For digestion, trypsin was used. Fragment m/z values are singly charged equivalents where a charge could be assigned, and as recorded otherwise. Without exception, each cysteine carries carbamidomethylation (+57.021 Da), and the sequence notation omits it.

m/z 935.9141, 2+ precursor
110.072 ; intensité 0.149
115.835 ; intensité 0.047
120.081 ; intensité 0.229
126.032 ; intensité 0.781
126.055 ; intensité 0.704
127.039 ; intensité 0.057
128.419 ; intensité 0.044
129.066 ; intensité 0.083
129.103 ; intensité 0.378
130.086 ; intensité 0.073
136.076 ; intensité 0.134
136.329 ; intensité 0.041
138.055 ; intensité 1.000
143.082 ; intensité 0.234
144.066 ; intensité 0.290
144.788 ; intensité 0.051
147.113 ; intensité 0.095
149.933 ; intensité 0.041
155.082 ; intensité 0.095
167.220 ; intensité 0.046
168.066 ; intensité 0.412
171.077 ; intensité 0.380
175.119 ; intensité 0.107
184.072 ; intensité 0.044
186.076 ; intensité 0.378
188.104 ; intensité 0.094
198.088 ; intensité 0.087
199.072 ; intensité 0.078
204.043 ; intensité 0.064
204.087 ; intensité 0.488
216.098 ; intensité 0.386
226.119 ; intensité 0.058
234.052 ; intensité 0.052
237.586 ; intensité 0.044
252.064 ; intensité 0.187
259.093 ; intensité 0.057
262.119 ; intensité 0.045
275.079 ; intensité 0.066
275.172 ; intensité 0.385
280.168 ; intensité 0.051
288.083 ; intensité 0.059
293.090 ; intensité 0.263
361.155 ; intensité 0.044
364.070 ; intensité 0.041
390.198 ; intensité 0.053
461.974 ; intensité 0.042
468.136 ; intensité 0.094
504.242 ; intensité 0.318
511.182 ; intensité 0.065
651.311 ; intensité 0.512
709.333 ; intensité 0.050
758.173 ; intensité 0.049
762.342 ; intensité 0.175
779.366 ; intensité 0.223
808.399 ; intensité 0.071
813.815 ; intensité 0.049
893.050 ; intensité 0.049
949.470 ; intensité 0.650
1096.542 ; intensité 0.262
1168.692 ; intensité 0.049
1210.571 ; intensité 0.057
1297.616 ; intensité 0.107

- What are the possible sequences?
  NTDGDASNFGLQFNDGAK, 0.99

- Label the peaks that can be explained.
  [(120.08, "imm(F)"), (129.10, "y1-H2O"), (130.09, "y1-NH3"), (147.11, "y1"), (188.10, "a2"), (198.09, "b2-H2O"), (199.07, "b2-NH3"), (216.10, "b2"), (275.17, "y3"), (288.08, "DGD internal"), (390.20, "y4"), (504.24, "y5"), (651.31, "y6"), (762.34, "y7-NH3"), (779.37, "y7"), (949.47, "y9"), (1096.54, "y10"), (1210.57, "y11"), (1297.62, "y12")]

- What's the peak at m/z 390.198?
  The signal at m/z 390.198 corresponds to y4, namely the last 4 residues (DGAK), charge 1+.

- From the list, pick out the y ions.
  y1, y3, y4, y5, y6, y7, y9, y10, y11 and y12.